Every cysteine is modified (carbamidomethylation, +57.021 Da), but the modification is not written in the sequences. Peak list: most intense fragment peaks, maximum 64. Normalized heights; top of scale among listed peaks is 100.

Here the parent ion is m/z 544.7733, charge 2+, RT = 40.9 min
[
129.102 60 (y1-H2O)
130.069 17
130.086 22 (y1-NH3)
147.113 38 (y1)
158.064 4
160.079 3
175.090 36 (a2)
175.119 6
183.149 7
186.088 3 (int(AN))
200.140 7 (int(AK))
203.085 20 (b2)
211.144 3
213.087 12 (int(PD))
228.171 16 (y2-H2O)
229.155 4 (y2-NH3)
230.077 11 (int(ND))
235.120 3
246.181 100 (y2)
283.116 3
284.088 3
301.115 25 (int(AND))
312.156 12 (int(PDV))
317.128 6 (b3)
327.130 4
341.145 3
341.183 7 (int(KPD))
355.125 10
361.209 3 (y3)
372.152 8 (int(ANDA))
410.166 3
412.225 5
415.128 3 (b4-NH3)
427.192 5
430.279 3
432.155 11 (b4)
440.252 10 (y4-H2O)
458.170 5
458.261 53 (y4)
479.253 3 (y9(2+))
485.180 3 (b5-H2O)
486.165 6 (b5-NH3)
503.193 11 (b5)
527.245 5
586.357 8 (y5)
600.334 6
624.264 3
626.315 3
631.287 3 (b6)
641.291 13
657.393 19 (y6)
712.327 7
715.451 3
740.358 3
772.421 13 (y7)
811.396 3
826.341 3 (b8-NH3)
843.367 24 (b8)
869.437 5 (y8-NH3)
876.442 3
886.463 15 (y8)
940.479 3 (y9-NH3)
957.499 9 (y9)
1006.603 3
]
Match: MANDAKPDVK
Certainty: 99%
Modified residues: none
Formula: C45H77N13O16S
Monoisotopic mass: 1087.5332 Da
Error: -1.1 ppm
From protein: Transketolase-like protein 2 (TKTL2, Q9H0I9)
Protein positions: 2-11
Residues the ladder does not order: none

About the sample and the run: Sample origin: Homo sapiens. Protease for the digest: trypsin. Dissociation method: HCD.